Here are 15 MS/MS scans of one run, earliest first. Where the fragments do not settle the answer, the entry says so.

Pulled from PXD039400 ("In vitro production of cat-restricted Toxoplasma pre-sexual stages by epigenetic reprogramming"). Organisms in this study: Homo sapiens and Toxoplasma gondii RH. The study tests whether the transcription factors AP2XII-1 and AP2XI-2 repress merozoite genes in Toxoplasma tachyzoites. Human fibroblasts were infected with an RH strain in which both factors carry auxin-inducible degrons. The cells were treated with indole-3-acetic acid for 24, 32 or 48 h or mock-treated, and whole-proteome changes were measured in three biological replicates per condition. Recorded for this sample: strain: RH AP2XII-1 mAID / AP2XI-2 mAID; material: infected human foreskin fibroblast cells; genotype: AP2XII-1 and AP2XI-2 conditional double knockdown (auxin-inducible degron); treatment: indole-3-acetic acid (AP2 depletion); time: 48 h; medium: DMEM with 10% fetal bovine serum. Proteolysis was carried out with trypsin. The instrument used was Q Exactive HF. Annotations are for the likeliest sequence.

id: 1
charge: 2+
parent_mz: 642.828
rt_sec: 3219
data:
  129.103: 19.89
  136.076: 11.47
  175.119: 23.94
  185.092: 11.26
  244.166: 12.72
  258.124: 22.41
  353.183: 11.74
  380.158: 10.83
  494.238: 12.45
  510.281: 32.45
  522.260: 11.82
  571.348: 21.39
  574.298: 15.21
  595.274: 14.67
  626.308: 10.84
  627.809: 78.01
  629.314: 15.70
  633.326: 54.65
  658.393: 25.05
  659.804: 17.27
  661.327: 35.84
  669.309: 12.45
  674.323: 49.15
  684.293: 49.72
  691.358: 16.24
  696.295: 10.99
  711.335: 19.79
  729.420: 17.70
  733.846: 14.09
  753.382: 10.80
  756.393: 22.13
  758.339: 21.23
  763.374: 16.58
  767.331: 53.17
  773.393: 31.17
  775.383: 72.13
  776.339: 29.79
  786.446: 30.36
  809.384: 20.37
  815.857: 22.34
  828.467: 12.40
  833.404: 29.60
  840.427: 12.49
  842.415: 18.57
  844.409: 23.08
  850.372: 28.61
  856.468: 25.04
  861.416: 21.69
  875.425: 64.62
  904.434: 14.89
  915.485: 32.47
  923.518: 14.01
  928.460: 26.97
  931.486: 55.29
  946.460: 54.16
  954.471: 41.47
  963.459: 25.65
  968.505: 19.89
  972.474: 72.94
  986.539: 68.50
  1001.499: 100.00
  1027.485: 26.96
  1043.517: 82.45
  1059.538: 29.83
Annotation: 175.12 y1 +R, 574.30 y6, 661.33 y7 +S, 875.43 y9 +VD, 946.46 y10 +A, 1043.52 y11 +P, 522.26 y11++, 758.34 y8-H2O, 928.46 y10-H2O
Putative peptide: AGLPAVDSSPSGAR, high
Modified residues: none
Calculated monoisotopic mass: 1283.6470 Da
Precursor neutral mass: 1283.641 Da

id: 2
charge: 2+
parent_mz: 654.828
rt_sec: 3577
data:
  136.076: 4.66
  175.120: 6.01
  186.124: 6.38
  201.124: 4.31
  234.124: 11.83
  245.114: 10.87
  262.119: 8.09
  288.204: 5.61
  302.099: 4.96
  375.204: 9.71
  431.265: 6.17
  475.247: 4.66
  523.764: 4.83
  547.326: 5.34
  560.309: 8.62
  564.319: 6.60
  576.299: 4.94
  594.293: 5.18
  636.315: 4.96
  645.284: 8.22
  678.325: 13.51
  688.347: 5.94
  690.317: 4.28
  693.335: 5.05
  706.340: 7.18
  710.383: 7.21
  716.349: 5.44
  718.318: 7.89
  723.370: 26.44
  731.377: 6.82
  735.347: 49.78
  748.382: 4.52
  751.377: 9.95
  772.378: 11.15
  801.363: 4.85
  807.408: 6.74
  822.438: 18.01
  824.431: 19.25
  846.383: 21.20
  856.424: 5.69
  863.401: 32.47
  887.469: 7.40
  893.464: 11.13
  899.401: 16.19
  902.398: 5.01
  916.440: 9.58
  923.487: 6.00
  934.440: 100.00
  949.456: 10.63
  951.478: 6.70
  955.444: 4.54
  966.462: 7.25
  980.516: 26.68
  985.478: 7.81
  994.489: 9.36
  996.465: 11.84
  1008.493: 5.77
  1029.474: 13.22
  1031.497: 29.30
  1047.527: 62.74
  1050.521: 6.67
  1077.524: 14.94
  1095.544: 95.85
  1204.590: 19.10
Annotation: 175.12 y1 +R, 547.33 y5, 710.38 y6 +Y, 824.43 y7 +N, 923.49 y8 +V, 980.52 y9 +G, 1095.54 y10 +D, 807.41 y7-NH3, 1077.52 y10-H2O, 902.40 b9-H2O, 186.12 a2, 136.08 immonium Y
Putative peptide: NVDGVNYASITR, high
Modified residues: none
Calculated monoisotopic mass: 1307.6470 Da
Precursor neutral mass: 1307.641 Da
Likely also present: NFIAQGPYENR, 2+, precursor 654.82. Ions: 262.12 b2, 375.20 b3, 678.33 y5, 735.35 y6, 863.40 y7, 934.44 y8, 1047.53 y9

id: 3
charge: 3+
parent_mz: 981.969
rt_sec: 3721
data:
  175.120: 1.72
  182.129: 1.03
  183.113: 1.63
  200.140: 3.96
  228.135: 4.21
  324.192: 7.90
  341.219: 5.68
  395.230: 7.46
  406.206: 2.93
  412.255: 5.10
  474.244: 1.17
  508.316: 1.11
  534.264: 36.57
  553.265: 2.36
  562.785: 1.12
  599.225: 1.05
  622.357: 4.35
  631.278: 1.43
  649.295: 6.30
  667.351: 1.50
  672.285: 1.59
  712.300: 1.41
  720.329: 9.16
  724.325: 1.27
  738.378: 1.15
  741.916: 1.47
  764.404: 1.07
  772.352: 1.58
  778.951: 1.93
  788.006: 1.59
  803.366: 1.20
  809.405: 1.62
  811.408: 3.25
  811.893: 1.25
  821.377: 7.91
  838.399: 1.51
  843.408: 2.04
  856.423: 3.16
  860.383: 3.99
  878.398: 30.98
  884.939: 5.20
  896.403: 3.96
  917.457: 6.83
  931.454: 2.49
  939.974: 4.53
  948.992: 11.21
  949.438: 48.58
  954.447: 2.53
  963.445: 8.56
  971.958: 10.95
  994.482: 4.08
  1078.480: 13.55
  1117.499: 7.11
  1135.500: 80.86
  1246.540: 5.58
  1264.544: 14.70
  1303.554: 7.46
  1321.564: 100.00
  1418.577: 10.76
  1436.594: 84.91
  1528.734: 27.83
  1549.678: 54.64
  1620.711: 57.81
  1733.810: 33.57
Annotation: -
Putative peptide: not identified
Precursor neutral mass: 2942.885 Da

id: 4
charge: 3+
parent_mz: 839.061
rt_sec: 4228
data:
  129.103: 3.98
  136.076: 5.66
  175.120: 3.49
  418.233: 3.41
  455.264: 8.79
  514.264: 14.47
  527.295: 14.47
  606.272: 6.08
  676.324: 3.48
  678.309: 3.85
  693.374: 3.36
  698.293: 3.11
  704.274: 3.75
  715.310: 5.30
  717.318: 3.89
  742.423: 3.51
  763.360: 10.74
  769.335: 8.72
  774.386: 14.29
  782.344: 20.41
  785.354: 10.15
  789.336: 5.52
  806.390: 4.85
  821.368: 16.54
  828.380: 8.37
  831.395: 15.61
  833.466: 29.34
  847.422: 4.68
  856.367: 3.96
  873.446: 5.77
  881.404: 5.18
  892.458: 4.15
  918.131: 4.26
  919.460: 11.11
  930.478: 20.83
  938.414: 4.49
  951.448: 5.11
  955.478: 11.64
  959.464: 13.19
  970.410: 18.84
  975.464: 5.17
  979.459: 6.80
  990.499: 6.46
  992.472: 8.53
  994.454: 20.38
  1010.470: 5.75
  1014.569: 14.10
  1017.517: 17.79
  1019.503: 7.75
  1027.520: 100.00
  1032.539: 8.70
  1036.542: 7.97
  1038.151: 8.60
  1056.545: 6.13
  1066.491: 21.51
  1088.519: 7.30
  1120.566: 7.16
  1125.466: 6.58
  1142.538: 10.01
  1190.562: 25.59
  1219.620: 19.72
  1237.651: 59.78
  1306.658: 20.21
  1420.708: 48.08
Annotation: -
Putative peptide: unknown
Precursor neutral mass: 2514.161 Da

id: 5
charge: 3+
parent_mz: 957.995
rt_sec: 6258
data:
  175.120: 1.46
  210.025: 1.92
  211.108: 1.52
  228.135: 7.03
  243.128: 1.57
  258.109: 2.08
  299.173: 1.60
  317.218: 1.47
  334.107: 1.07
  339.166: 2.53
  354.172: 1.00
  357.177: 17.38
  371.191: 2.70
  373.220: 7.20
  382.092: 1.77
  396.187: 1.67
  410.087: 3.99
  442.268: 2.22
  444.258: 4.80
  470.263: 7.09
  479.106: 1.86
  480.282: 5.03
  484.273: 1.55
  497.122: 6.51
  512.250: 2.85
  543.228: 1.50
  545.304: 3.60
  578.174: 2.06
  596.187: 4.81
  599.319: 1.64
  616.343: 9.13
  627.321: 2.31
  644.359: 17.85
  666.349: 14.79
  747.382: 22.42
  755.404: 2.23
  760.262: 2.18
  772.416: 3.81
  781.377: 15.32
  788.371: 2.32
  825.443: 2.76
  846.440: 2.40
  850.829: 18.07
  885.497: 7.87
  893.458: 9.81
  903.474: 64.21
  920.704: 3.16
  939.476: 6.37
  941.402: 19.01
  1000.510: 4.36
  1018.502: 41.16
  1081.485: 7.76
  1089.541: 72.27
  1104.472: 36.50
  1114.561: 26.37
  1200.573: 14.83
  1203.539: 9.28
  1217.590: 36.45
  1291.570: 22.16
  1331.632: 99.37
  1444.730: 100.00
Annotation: -
Putative peptide: unknown
Precursor neutral mass: 2870.963 Da

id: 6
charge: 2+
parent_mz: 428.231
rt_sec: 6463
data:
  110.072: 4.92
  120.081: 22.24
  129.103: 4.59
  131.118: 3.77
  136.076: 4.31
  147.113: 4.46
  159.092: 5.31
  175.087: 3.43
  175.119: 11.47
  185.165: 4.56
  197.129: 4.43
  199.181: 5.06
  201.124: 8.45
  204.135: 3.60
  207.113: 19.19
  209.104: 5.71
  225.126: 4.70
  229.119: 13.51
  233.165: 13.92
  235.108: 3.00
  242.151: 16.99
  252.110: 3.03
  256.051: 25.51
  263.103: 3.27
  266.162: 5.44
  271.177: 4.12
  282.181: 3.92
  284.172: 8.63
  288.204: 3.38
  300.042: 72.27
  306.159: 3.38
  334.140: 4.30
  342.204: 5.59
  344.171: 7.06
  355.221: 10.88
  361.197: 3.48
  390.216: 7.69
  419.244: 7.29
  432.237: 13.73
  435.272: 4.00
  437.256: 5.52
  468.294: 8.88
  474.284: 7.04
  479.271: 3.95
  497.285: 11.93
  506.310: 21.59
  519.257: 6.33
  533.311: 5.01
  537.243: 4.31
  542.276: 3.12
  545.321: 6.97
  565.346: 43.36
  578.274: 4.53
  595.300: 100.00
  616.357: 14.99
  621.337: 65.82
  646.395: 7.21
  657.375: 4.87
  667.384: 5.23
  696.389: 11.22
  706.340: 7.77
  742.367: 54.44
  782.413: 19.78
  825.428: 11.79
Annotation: 175.12 y1 +R, 306.16 y2 +M, 742.37 y6, 435.27 b4, 110.07 immonium H
Putative peptide: LHALDMR, very low
Precursor neutral mass: 854.447 Da
Likely also present: LQIVEMPLAHK, 3+, precursor 426.91. Ions: 147.11 y1, 242.15 b2, 284.17 y2, 468.29 y4, 565.35 y5, 696.39 y6, 825.43 y7

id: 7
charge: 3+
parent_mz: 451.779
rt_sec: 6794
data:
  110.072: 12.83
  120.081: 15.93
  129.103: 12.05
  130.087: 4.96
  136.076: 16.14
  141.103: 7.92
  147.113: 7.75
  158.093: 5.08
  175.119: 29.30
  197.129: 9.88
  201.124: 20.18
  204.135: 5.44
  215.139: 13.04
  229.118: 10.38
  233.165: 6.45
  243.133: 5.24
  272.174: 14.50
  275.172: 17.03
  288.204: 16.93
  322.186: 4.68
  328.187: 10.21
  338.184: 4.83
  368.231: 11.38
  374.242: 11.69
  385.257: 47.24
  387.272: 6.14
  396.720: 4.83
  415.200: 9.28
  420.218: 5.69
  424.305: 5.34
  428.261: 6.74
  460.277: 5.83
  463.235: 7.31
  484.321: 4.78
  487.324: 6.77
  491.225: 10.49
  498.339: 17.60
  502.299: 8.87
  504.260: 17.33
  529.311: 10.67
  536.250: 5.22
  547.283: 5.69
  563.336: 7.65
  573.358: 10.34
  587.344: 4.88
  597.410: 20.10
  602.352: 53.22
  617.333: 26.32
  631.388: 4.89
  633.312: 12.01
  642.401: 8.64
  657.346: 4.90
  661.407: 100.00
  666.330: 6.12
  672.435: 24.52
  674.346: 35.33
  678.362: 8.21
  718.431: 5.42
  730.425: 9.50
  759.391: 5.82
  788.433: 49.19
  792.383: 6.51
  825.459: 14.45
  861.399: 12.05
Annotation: -
Putative peptide: no reliable match
Precursor neutral mass: 1352.315 Da
Seems to contain ions of: LWDLVAGK, 2+, precursor 451.26. Ions: 147.11 y1, 204.14 y2, 275.17 y3, 374.24 y4, 415.20 b3, 487.32 y5, 602.35 y6, 788.43 y7

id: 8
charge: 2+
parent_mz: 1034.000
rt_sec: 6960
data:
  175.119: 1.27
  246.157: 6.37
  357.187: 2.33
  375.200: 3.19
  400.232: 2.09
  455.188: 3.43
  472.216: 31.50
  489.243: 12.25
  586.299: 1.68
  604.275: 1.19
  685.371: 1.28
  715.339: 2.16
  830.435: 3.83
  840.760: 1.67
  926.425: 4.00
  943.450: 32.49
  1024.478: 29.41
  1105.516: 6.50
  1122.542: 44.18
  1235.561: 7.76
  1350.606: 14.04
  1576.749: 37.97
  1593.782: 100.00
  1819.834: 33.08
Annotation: 175.12 y1 +R, 246.16 y2 +A, 1350.61 y13, 1576.75 b14, 586.30 b5-H2O
Putative peptide: FQNTLLGTSGWNQESGTAR, high
Modified residues: none
Calculated monoisotopic mass: 2065.9817 Da
Precursor neutral mass: 2065.985 Da

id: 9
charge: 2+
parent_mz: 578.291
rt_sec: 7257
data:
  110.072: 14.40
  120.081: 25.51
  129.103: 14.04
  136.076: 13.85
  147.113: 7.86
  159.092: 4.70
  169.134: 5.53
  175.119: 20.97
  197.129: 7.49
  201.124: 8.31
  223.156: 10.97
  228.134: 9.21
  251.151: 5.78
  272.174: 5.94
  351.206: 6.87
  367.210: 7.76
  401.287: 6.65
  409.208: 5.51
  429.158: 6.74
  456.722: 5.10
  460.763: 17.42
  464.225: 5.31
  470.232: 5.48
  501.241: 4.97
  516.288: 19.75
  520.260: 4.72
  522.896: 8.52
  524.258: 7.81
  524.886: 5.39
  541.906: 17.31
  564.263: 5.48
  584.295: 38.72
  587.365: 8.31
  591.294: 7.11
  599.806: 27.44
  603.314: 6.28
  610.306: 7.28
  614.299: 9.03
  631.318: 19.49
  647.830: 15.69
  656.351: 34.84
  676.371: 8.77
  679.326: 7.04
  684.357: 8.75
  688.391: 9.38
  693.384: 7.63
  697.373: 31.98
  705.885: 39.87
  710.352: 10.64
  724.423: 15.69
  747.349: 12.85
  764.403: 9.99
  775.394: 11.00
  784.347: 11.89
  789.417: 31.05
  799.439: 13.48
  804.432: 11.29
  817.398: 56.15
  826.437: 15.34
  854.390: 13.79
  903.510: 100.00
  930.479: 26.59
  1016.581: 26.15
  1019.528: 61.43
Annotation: 175.12 y1 +R, 251.15 b2 +HL, 524.26 b4 +SW, 228.13 y4-NH3++, 614.30 y5-H2O, 501.24 y8-NH3++, 223.16 a2, 110.07 immonium H, 159.09 immonium W
Putative peptide: HLSWC[+57.0215]PSIR, very low
Precursor neutral mass: 1154.567 Da

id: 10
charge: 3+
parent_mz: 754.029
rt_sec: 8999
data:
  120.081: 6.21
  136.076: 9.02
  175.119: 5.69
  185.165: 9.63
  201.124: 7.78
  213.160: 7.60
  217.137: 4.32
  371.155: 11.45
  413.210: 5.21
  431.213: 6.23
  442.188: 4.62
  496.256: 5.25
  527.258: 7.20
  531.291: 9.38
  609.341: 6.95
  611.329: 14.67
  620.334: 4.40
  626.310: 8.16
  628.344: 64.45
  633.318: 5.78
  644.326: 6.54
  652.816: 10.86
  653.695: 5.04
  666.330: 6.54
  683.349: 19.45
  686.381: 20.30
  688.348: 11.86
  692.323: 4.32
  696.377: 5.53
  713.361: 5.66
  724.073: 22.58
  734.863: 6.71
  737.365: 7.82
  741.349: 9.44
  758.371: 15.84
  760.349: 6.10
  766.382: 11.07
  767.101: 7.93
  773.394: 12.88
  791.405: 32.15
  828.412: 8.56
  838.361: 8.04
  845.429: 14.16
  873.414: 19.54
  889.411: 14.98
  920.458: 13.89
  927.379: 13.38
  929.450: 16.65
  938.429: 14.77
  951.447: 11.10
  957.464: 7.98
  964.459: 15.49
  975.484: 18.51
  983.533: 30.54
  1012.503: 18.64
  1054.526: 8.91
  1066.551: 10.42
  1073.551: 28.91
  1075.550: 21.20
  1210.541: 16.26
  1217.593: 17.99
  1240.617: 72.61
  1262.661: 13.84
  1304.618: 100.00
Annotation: 175.12 y1 +R, 620.33 y10++, 611.33 y10-H2O++, 371.16 b6-H2O++, 120.08 immonium F
Putative peptide: PC[+57.0215]EDTRSSSASFPHLQQRR with an M+1 precursor, very low
Precursor neutral mass: 2259.065 Da (M+1 peak)

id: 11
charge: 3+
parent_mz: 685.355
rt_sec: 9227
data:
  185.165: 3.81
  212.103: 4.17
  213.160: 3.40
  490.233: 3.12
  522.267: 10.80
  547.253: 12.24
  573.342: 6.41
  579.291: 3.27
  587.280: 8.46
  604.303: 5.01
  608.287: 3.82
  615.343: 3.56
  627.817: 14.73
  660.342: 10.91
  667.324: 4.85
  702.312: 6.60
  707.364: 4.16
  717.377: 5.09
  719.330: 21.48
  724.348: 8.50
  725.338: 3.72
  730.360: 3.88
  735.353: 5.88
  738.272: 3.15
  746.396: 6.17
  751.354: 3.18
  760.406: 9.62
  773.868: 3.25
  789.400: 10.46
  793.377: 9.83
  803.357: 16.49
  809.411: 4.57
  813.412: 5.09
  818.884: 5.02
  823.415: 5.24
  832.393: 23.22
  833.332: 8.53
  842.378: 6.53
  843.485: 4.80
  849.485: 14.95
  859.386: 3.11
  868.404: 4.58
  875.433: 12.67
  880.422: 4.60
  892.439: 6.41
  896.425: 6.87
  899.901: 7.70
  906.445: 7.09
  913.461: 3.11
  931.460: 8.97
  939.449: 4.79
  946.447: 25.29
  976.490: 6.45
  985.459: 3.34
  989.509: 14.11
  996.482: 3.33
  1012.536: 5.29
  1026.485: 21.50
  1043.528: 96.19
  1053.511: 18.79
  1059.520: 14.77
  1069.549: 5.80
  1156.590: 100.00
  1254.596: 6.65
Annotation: 490.23 y5, 547.25 y6 +G, 1069.55 y10, 809.41 y15++, 939.45 y9-NH3
Putative peptide: HTVVAYKDAIYVFGGDNGK, moderate
Precursor neutral mass: 2053.043 Da

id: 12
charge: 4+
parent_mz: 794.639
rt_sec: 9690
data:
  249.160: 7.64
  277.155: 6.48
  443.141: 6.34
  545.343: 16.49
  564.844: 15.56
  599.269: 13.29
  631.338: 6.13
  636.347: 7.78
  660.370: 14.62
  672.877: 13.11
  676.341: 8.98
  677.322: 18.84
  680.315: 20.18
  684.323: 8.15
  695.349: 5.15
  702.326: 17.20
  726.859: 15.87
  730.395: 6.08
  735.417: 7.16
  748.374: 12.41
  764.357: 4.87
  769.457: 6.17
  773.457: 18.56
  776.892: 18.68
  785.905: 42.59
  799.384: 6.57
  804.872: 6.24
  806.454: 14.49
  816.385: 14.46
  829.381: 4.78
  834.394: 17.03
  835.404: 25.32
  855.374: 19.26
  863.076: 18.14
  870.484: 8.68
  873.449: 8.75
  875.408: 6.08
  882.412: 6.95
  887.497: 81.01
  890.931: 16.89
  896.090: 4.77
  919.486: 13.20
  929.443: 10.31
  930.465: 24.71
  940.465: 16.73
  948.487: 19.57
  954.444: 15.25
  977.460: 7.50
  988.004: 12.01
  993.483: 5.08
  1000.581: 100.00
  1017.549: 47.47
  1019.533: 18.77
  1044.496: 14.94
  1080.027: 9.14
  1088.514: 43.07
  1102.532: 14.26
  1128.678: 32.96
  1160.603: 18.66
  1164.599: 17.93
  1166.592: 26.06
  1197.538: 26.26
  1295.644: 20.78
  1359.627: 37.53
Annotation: -
Putative peptide: unassigned
Precursor neutral mass: 3174.527 Da

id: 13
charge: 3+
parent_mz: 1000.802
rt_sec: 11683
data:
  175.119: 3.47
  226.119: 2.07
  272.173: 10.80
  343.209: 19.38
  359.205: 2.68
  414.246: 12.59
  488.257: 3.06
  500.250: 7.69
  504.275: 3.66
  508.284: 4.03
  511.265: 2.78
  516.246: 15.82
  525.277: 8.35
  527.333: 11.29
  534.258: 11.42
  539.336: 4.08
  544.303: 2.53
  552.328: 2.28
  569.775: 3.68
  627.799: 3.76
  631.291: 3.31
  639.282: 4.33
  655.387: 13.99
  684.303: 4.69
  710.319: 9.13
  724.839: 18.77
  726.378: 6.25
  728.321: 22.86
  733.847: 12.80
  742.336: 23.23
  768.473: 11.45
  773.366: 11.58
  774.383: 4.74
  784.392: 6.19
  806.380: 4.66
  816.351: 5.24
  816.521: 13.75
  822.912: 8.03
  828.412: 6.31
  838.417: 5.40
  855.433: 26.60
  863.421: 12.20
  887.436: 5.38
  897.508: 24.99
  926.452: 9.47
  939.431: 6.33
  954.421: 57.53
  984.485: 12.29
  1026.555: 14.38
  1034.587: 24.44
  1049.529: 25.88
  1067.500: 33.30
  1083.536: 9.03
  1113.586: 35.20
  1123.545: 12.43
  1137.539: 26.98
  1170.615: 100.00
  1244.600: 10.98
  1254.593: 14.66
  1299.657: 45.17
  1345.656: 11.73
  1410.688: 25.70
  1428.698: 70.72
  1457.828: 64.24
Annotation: -
Putative peptide: no reliable match
Precursor neutral mass: 2999.384 Da

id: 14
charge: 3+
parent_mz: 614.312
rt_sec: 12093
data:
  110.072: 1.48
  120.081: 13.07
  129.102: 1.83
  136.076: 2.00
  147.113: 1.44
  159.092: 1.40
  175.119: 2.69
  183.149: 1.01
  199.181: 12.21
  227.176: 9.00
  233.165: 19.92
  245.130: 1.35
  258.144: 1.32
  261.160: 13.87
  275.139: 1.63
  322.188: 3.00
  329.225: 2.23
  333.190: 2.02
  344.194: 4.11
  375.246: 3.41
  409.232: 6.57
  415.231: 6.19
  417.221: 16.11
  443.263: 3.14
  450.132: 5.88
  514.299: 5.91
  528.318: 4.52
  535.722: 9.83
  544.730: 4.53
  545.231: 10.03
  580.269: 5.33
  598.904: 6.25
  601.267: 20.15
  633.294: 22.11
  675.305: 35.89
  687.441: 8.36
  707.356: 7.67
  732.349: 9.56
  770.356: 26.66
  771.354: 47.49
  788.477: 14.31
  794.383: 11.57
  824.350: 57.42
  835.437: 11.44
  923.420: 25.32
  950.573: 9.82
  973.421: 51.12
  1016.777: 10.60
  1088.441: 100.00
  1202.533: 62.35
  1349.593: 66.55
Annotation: -
Putative peptide: not identified
Precursor neutral mass: 1839.914 Da

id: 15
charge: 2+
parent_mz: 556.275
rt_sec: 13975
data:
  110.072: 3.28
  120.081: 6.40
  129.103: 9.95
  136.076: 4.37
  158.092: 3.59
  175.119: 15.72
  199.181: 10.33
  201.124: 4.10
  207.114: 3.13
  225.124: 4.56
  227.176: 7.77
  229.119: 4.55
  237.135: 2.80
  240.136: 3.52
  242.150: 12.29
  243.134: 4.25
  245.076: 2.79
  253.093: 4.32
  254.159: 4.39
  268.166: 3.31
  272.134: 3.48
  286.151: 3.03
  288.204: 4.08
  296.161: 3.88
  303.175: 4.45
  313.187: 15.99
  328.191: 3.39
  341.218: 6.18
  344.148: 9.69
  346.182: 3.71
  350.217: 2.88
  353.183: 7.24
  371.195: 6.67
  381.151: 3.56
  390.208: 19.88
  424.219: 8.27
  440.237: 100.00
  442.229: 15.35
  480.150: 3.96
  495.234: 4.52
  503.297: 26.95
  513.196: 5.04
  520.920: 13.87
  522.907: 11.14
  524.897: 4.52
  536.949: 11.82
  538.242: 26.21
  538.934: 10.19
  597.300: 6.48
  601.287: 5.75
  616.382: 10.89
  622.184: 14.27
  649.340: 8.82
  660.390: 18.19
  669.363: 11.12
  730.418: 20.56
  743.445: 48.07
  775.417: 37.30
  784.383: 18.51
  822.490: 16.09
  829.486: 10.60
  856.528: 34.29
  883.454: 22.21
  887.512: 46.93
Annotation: -
Putative peptide: no peptide assigned
Precursor neutral mass: 1110.535 Da